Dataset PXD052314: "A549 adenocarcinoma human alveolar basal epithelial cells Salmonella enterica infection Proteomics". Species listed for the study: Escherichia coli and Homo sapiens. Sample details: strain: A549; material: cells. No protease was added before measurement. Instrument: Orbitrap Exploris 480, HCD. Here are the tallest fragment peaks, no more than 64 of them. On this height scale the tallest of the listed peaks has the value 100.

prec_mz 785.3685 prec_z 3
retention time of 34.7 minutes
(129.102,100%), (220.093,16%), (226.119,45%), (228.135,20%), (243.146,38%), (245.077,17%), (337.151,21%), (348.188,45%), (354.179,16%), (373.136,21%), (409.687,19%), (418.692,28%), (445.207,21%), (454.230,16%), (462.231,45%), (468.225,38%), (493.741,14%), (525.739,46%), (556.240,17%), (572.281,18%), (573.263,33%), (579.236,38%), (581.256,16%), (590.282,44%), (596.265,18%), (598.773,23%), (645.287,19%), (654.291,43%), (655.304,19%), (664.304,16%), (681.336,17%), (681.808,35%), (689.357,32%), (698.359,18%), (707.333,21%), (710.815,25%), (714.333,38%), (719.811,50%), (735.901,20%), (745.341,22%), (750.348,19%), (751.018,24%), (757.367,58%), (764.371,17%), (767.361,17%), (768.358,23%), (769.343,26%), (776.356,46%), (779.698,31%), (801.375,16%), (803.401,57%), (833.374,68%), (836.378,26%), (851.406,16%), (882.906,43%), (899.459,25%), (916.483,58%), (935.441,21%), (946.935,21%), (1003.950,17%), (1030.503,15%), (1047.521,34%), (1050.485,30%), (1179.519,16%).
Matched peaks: 220.093 y2; 228.135 int LN; 243.146 int NK; 245.077 int DE; 348.188 y3; 373.136 int DEQ; 409.687 b7-H2O++; 418.692 b7++; 445.207 y4-NH3; 462.231 y4; 468.225 b8++; 525.739 b9++; 572.281 y5-H2O; 573.263 y5-NH3; 579.236 b5; 581.256 b10-H2O++; 590.282 y5; 645.287 b11-H2O++; 654.291 b11++; 689.357 y6; 707.333 b6; 719.811 b12++; 776.356 b13++; 779.698 precursor-NH3+++; 803.401 y7; 833.374 b14++; 836.378 b7; 882.906 b15++; 899.459 y8-NH3; 916.483 y8; 935.441 b8; 946.935 b16++; 1003.950 b17++; 1030.503 y9-NH3; 1047.521 y9; 1179.519 b10
Ranking:
1) GRM(+15.99)SMKEVDEQMLNVQNKNS - 0.65
2) GRMSM(+15.99)KEVDEQMLNVQNKNS - 0.35
The fragments leave the site open.
Measured neutral mass: 2353.084 Da